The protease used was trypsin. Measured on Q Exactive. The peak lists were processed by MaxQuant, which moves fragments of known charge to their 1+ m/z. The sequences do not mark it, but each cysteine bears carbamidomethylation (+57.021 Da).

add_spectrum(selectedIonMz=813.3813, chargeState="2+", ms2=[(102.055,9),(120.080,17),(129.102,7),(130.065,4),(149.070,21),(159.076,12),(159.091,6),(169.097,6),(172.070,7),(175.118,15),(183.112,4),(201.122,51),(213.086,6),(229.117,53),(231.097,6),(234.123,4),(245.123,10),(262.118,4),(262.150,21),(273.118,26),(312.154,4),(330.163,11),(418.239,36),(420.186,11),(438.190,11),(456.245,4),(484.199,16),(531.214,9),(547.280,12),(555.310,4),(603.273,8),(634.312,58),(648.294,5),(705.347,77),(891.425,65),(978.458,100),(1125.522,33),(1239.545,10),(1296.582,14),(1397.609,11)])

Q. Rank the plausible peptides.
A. VETGNFSWASEGVSR (very strong, 99%)

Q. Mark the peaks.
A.
978.458: y9
705.347: y7
891.425: y8
634.312: y6
229.117: b2
201.122: a2
418.239: y4
1125.522: y10
273.118: TGN internal
262.150: y2
120.080: imm F
484.199: b5-NH3
175.118: y1
1296.582: y12
547.280: y5
159.076: TG internal
420.186: TGNF internal
330.163: b3
245.123: y2-NH3
102.055: imm E
172.070: GN internal
213.086: ET-H2O internal
231.097: ET internal
159.091: imm W
648.294: b6
234.123: NF-CO internal
262.118: NF internal
312.154: b3-H2O

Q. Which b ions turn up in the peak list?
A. b2, b3 and b6.

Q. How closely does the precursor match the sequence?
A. The calculated m/z comes out at 813.3814, for an error of -0.1 ppm.